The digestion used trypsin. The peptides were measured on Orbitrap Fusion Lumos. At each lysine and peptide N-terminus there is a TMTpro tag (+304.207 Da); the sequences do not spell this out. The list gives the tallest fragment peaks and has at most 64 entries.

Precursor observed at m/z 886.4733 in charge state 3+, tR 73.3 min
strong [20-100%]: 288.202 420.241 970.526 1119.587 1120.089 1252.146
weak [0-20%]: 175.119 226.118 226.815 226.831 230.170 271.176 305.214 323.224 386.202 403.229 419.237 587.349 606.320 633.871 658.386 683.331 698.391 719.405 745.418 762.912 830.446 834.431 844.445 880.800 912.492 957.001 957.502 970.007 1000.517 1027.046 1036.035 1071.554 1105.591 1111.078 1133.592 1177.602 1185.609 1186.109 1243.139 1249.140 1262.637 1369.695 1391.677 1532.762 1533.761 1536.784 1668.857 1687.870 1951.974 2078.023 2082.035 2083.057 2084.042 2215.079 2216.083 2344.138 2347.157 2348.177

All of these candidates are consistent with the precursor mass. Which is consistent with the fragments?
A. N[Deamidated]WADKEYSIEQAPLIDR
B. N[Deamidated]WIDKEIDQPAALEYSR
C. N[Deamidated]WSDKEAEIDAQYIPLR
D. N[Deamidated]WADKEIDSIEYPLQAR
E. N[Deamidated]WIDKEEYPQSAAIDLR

E: N[Deamidated]WIDKEEYPQSAAIDLR.

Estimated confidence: firm
Peak labels:
175.12 → y(1)
226.12 → int(PQ)
271.18 → y(2)-NH3
288.20 → y(2)
305.21 → cleaved tag
386.20 → y(3)-NH3
403.23 → y(3)
420.24 → b(1)
587.35 → y(5)
606.32 → b(2)
633.87 → b(5)(2+)
658.39 → y(6)
698.39 → b(6)(2+)
719.41 → b(3)
745.42 → y(7)
762.91 → b(7)(2+)
834.43 → b(4)
844.45 → b(8)(2+)
880.80 → prec-NH3(3+)
912.49 → y(13)(2+)
957.00 → b(10)(2+)
957.50 → b(10)(2+) 13C
970.01 → y(14)(2+)
970.53 → y(9)
1000.52 → b(11)(2+)
1036.04 → b(12)(2+)
1071.55 → b(13)(2+)
1111.08 → y(16)-NH3(2+)
1119.59 → y(16)(2+)
1120.09 → y(16)(2+) 13C
1133.59 → y(10)
1185.61 → b(15)(2+)
1186.11 → b(15)(2+) 13C
1262.64 → y(11)
1391.68 → y(12)
1687.87 → b(8)